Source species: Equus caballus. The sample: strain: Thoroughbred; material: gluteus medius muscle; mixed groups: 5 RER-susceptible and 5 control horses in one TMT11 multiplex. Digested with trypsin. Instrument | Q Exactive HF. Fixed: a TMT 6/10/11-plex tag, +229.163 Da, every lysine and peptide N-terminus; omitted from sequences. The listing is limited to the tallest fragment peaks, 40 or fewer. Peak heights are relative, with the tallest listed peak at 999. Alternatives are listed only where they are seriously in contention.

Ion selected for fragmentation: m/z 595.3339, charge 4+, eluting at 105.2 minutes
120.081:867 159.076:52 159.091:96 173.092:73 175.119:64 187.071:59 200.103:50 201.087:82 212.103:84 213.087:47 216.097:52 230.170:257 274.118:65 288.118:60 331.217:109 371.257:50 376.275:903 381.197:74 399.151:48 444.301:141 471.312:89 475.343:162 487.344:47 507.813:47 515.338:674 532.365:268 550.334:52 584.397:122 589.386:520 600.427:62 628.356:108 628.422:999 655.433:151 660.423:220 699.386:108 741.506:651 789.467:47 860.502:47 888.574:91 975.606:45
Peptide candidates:
1) TLALLFSGAQTADAEAGGVK (confident, 99%)
Mods: only the fixed ones | Chemical formula: C100[13C]8H178N24[15N]2O33 | Theoretical neutral mass: 2377.3259 Da | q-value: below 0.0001 | Neutral mass: 2377.306 Da | Order not fixed by the main ion series: G8-D13
Assignments:
  120.08 Imm-F
  159.08 internal AD-CO
  173.09 internal TA
  187.07 internal AD
  200.10 internal AQ
  201.09 internal AE
  216.10 internal SGA
  230.17 intact tag
  288.12 internal TAD
  331.22 b1
  376.28 y1
  444.30 b2
  475.34 y2
  487.34 a3
  515.34 b3
  532.37 y3
  589.39 y4
  600.43 a4
  628.42 b4
  660.42 y5
  741.51 b5
  789.47 y6
  860.50 y7
  888.57 b6
  975.61 b7